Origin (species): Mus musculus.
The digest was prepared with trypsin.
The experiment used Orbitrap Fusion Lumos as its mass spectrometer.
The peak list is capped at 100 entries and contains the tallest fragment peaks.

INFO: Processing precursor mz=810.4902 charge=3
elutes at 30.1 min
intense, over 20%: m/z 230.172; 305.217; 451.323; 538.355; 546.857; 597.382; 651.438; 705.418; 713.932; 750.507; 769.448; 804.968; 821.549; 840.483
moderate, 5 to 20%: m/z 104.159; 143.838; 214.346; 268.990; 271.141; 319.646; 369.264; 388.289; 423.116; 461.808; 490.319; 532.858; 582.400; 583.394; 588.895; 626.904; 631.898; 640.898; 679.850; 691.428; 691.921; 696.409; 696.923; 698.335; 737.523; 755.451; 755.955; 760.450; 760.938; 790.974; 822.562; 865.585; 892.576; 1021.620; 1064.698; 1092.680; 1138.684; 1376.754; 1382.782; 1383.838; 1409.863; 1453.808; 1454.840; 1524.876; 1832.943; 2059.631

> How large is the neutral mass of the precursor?
2428.449 Da, from (m/z − 1.00728) × 3.

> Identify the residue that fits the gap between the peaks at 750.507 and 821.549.
Between the peaks lies a gap of 71.042, matching alanine (A), for which the residue mass is 71.037.

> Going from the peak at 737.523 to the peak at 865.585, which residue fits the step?
The gap equals 128.062 and corresponds to glutamine (Q), which has a residue mass of 128.059.

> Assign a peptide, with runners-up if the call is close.
(tmtpro)-K(tmtpro)QGGITSEQAAVISK(tmtpro) - high

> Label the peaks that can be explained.
mz,ion
271.141,internal QAA
305.217,cleaved tag
369.264,b1²⁺
451.323,y1
461.808,b3²⁺
490.319,b4²⁺
538.355,y2
546.857,b5²⁺
597.382,b6²⁺
631.898,b7-H2O²⁺
640.898,b7²⁺
651.438,y3
696.409,b8-H2O²⁺
705.418,b8²⁺
737.523,b1
750.507,y4
760.450,b9-H2O²⁺
760.938,b9-NH3²⁺
769.448,b9²⁺
804.968,b10²⁺
821.549,y5
840.483,b11²⁺
865.585,b2
892.576,y6

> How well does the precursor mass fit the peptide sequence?
Error in ppm: +0.7 (calculated m/z 810.4896).

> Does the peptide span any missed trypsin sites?
The enzyme failed to cut after K1, giving a count of 1.

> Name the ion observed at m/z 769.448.
m/z 769.448 is identified as b9²⁺, representing the first 9 residues (KQGGITSEQ), charge 2+.